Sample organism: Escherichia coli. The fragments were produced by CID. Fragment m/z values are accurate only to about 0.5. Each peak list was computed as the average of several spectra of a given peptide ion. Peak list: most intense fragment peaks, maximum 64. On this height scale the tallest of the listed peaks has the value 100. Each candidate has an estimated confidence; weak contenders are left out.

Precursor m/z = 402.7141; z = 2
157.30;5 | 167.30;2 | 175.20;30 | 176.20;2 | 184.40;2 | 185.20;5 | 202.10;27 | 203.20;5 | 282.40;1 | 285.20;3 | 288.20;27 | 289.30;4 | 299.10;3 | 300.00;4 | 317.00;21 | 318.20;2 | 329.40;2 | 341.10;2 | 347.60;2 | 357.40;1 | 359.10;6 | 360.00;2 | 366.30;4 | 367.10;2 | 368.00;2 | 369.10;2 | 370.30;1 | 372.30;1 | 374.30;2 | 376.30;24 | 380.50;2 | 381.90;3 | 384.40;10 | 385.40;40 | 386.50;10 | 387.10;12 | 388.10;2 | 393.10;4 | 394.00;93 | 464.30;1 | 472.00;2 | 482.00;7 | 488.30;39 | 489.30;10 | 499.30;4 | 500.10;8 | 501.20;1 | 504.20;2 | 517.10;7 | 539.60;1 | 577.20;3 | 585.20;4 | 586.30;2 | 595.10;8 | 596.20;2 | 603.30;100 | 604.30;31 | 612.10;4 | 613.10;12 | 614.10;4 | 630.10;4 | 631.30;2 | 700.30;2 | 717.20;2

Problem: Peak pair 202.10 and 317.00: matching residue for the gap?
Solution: Measured gap 114.90 versus residue mass 115.03: a match to aspartate (D).

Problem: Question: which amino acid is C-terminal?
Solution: The residue is arginine (R).

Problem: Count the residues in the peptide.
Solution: It has 7 residues.

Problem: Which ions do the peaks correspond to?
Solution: 175.20 -> y1+ +R; 288.20 -> y2+ +L; 488.30 -> y4+ +SL; 603.30 -> y5+ +D; 202.10 -> b2+ +SN; 317.00 -> b3+ +D; 299.10 -> b3-H2O+; 300.00 -> b3-NH3+; 387.10 -> b4-NH3+; 500.10 -> b5-NH3+; 394.00 -> precursor-H2O++; 388.10 -> b4-NH3+ M+1; 489.30 -> y4+ M+1; 501.20 -> b5-NH3+ M+1; 604.30 -> y5+ M+1

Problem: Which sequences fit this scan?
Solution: SNDSLLR
Conf.: 98%

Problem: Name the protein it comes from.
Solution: Ras-like GTPase YcjX (ycjX, P76046), residues 113 to 119.

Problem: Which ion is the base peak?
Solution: What appears at m/z 603.30 is y5+, namely the last 5 residues (DSLLR), charge 1+.

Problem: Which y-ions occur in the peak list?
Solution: y1, y2, y4 and y5.